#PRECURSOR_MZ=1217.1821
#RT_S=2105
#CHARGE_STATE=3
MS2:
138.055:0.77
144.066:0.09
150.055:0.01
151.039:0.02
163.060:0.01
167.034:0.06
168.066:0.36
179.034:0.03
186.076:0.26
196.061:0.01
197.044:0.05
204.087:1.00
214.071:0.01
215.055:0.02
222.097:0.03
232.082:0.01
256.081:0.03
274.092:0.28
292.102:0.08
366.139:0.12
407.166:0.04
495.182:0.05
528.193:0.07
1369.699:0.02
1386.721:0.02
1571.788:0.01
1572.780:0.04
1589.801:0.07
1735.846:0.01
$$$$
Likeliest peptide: no reliable match
Measured neutral mass: 3648.524 Da

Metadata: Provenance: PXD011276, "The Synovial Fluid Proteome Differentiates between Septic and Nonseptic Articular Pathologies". Source species: Equus caballus. The protease here was trypsin. Measured on Q Exactive.